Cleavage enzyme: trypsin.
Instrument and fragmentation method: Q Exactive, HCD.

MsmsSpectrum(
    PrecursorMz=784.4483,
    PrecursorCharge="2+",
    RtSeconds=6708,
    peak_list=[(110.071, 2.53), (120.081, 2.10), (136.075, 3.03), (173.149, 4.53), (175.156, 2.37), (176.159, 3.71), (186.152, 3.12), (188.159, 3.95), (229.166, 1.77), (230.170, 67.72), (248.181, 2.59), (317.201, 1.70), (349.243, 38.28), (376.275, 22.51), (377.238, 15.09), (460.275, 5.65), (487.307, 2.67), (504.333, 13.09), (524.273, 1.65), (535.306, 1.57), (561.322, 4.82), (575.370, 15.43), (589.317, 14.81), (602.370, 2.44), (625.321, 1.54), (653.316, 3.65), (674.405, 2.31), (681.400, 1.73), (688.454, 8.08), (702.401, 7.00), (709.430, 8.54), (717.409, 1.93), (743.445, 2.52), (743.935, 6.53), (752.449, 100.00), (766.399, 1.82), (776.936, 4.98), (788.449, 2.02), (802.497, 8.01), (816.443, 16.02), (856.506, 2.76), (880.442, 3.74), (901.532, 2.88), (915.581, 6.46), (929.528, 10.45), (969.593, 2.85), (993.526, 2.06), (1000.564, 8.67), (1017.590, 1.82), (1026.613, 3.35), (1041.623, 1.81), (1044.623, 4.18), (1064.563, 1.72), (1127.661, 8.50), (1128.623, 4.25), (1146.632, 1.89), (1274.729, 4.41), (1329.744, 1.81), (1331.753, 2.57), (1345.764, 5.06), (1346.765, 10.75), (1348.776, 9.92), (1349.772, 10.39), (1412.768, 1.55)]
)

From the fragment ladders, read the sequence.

The precursor's neutral mass is 1566.882 Da, given m/z 784.4483 and charge 2+.

The y series goes from the C-terminus, and its starting value is water plus a proton (19.018):
y1 376.275: +357.257 = K(+229.16)
y2 504.333: +128.058 = Q
y3 575.370: +71.037 = A
y4 688.454: +113.084 = L/I
y5 802.497: +114.043 = N
y6 915.581: +113.084 = L/I
y7 1044.623: +129.042 = E
Gap between the last y ion and the whole peptide (MH+): 523.27 = perhaps F + M(+15.99), or M + Y, after taking off the terminal +229.16 (order unknown)

Series: b; read from: N-terminus; start: a proton (1.007):
b1 377.238: +376.231 = F with the terminal +229.16
b2 524.273: +147.035 = M(+15.99)
b3 653.316: +129.043 = E
b4 766.399: +113.083 = L/I
b5 880.442: +114.043 = N
b6 993.526: +113.084 = L/I
b7 1064.563: +71.037 = A
Last b ion to whole peptide (MH+, less water): 485.32 = perhaps K(+229.16) + Q (order unknown)

With a calculated mass of 1566.885 Da, [TMT6plex]-FM[Oxidation]ELNLAQK[TMT6plex] is the matched peptide. The ladders do not distinguish L from I.

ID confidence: firm
Ion assignments:
752.449	prec-CH4SO++
230.170	intact tag
349.243	a1
376.275	y1
816.443	b5-CH4SO
575.370	y3
377.238	b1
589.317	b3-CH4SO
504.333	y2
929.528	b6-CH4SO
1000.564	b7-CH4SO
1127.661	y8-CH4SO
688.454	y4
802.497	y5
702.401	b4-CH4SO
915.581	y6
460.275	b2-CH4SO
1128.623	b8-CH4SO
1044.623	y7
880.442	b5
653.316	b3
1026.613	y7-H2O
487.307	y2-NH3
120.081	immonium F
993.526	b6
766.399	b4
1064.563	b7
524.273	b2
625.321	a3